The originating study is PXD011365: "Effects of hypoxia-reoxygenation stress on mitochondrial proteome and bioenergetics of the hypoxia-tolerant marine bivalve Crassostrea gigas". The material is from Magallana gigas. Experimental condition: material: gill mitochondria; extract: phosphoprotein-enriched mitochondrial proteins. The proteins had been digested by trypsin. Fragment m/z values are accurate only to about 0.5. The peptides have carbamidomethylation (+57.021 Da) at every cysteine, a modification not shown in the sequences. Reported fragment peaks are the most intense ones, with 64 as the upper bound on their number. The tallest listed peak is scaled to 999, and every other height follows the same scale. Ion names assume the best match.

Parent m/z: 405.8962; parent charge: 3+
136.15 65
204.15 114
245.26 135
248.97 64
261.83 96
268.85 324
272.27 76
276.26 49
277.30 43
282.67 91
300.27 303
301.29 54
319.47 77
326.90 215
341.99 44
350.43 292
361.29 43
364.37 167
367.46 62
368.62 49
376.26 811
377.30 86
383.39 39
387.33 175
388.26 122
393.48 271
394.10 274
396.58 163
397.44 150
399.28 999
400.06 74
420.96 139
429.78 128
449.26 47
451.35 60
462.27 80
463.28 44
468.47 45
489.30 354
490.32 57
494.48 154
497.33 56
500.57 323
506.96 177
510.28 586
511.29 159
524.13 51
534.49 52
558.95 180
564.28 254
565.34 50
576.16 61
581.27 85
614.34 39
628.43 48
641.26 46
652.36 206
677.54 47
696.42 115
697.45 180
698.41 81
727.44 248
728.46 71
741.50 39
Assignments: 204.15: y2 | 376.26: y4 | 489.30: y5 | 245.26: y5²⁺ | 652.36: y6 | 326.90: y6²⁺ | 383.39: y7²⁺ | 558.95: y10²⁺ | 451.35: b4 | 564.28: b5 | 282.67: b5²⁺ | 727.44: b6 | 364.37: b6²⁺ | 420.96: b7²⁺ | 449.26: b8²⁺ | 506.96: b9²⁺ | 136.15: immonium Y | 377.30: y4 13C | 490.32: y5 13C | 565.34: b5 13C | 728.46: b6 13C
What it could be:
1. VTHLIYIGDGK	99%
Error: +0.7 ppm; Bond coverage: 7 of 10; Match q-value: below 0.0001; Order not fixed by the main ion series: T2-L4, G10-K11